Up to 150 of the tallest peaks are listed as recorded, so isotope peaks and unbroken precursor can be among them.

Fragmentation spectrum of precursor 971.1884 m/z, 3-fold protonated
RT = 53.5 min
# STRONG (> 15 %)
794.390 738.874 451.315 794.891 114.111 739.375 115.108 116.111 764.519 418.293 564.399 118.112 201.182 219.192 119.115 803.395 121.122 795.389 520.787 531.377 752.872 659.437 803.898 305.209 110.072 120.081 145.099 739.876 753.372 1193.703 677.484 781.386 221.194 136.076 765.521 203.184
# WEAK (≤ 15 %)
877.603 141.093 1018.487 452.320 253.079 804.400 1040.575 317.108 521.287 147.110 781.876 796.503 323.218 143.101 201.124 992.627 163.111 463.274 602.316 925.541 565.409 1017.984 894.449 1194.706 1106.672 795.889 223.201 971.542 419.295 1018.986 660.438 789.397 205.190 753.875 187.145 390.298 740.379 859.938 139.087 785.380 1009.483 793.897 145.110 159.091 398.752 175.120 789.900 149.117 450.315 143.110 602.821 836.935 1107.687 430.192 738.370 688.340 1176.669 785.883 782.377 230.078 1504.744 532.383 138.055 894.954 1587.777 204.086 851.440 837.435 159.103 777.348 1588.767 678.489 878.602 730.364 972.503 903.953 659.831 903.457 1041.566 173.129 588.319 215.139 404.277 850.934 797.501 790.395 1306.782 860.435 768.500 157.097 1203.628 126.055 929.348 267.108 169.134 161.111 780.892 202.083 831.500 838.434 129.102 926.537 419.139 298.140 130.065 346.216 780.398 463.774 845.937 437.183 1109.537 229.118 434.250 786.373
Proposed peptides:
- [iTRAQ8plex]-IIQHEDYN[Ammonia-loss]GFTISNDISLLK[iTRAQ8plex] - very low
- [iTRAQ8plex]-IIQHEDYN[Ammonia-loss]GFTLSNDISLLK[iTRAQ8plex] - very low
Precursor neutral mass: 2910.543 Da
Matched peaks under the best match: [(451.315, "y1 +K[iTRAQ8plex]"), (564.399, "y2 +L"), (677.484, "y3 +L"), (764.519, "y4 +S"), (877.603, "y5 +I"), (992.627, "y6 +D"), (1106.672, "y7 +N"), (1193.703, "y8 +S"), (1306.782, "y9 +I"), (418.293, "b1 +[iTRAQ8plex]-I"), (531.377, "b2 +I"), (659.437, "b3 +Q"), (796.503, "b4 +H"), (398.752, "b4 2+"), (925.541, "b5 +E"), (463.274, "b5 2+"), (1040.575, "b6 +D"), (520.787, "b6 2+"), (1203.628, "b7 +Y"), (602.316, "b7 2+"), (1504.744, "b10 +N[Ammonia-loss]GF"), (752.872, "b10 2+"), (803.395, "b11 2+ +T"), (859.938, "b12 2+ +I"), (903.457, "b13 2+ +S"), (1017.984, "b15 2+ +ND"), (1176.669, "y8-NH3"), (1587.777, "b11-H2O"), (794.390, "b11-H2O 2+"), (850.934, "b12-H2O 2+"), (894.449, "b13-H2O 2+"), (1009.483, "b15-NH3 2+"), (390.298, "a1"), (768.500, "a4"), (173.129, "int. IS-CO"), (187.145, "int. TI-CO"), (201.124, "int. IS"), (202.083, "int. SN"), (215.139, "int. TI"), (229.118, "int. DI"), (230.078, "int. ND"), (267.108, "int. HE"), (317.108, "int. SND"), (430.192, "int. ISND"), (110.072, "H immonium"), (136.076, "Y immonium"), (114.111, "tag reporter"), (115.108, "tag reporter"), (116.111, "tag reporter"), (118.112, "tag reporter"), (119.115, "tag reporter"), (121.122, "tag reporter"), (419.295, "b1 13C"), (452.320, "y1 13C"), (463.774, "b5 2+ 13C"), (521.287, "b6 2+ 13C"), (532.383, "b2 13C"), (602.821, "b7 2+ 13C"), (660.438, "b3 13C"), (678.489, "y3 13C"), (753.372, "b10 2+ 13C"), (753.875, "b10 2+ 13C2"), (765.521, "y4 13C"), (794.891, "b11-H2O 2+ 13C"), (795.389, "b11-H2O 2+ 13C2"), (795.889, "b11-H2O 2+ 13C3"), (797.501, "b4 13C"), (803.898, "b11 2+ 13C"), (804.400, "b11 2+ 13C2"), (851.440, "b12-H2O 2+ 13C"), (860.435, "b12 2+ 13C"), (878.602, "y5 13C"), (894.954, "b13-H2O 2+ 13C"), (903.953, "b13 2+ 13C"), (926.537, "b5 13C"), (1018.487, "b15 2+ 13C"), (1018.986, "b15 2+ 13C2"), (1194.706, "y8 13C"), (1588.767, "b11-H2O 13C")]

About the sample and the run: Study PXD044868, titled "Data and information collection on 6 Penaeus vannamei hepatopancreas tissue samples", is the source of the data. Source organism: Penaeus vannamei. Cleaved with trypsin. The peptides were measured on Q Exactive HF.